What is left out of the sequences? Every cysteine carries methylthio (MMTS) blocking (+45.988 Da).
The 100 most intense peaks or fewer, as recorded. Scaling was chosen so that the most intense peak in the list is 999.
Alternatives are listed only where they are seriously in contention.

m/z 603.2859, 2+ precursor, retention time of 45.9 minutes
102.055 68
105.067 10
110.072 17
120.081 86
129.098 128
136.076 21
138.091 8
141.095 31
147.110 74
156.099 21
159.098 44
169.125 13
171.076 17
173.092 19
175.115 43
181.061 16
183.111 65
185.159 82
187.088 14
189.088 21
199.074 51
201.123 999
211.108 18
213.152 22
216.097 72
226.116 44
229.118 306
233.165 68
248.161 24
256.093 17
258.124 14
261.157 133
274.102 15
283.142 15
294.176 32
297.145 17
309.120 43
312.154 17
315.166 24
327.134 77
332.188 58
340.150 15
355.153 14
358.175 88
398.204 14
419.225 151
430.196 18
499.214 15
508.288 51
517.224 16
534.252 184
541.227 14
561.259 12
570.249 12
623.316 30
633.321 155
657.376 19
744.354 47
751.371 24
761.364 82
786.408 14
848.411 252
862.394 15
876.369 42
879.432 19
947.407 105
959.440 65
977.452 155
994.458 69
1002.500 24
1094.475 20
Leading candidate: DLESQVDSANK (firm)
PTMs: none; Explained intensity: 60%; Bonds covered: 7 of 10; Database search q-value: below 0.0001; Protein: Myosin-11 (MYH11, P10587); Location: 1634-1644; Species: Gallus gallus
Fragment annotation: a2+ at 201.123, b2+ at 229.118, y8+ at 848.411, y5+ at 534.252, y6+ at 633.321, y9+ at 977.452, y4+ at 419.225, y2+ at 261.157, y1+ at 147.110, internal SQ at 216.097, Imm-E at 102.055, y9-H2O+ at 959.440, y7-NH3+ at 744.354, y3-NH3+ at 315.166, b2-H2O+ at 211.108, internal SQVD at 430.196, internal DSA-H2O at 256.093, y5-NH3+ at 517.224, b3-H2O+ at 340.150, internal DSA at 274.102

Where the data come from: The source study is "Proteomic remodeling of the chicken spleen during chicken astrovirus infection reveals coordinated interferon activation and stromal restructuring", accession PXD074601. The sample under study is from Gallus gallus. Sample conditions: strain: specific-pathogen-free White Leghorn; material: spleen; time: 4 days post-infection. Proteolytic enzyme: trypsin. Spectrometer: Q Exactive.